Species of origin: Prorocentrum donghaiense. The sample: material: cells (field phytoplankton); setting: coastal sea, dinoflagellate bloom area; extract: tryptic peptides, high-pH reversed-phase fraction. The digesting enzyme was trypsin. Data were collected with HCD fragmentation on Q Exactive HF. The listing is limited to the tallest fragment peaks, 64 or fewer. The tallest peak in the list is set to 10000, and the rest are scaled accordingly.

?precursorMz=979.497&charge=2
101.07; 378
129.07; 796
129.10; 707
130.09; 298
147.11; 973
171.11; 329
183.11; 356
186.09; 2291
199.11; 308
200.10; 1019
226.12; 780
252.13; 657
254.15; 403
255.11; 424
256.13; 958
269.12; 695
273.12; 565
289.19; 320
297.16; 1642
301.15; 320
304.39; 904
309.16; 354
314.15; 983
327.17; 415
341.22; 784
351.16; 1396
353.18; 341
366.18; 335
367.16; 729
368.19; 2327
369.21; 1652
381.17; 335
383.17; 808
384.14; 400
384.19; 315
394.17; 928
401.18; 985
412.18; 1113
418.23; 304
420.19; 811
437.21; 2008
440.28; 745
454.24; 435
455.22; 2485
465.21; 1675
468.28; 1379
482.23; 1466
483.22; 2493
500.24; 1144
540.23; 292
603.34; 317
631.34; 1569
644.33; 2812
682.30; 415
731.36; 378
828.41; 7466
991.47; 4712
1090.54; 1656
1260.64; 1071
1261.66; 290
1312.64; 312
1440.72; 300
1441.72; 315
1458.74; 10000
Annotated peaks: y1 +K = 147.11, y3 +AA = 289.19, y4 +E = 418.23, y6 +PE = 644.33, y7 +S = 731.36, y8 +P = 828.41, y9 +Y = 991.47, y10 +V = 1090.54, y12 +GL = 1260.64, y14 +PT = 1458.74, b2 +GA = 129.07, b3 +A = 200.10, b4 +N = 314.15, b5 +S = 401.18, b6 +V = 500.24, y1-18 = 129.10, y1-17 = 130.09, y14-18 = 1440.72, y14-17 = 1441.72, b5-18 = 383.17, b6-18 = 482.23, b6-17 = 483.22, a2 = 101.07, GL internal = 171.11, AN internal = 186.09, PT internal = 199.11, ANS-18 internal = 255.11, PTG internal = 256.13, ANS internal = 273.12, NSV internal = 301.15, PTGL internal = 369.21, PTGLV internal = 468.28, PSPEE internal = 540.23, PTGLVY internal = 631.34
Putative peptide: GAANSVPTGLVYPSPEEAAK
ID confidence: almost certain, 99%
Could also be: none found
Mods: none
Theoretical neutral mass: 1956.9793 Da
Intensity explained: 68%
Measured neutral mass: 1956.979 Da
Peptide ends: one end was not made by the enzyme
Order not shown by the fragments: G1-A2, P7-T8, G9-L10, P15-E16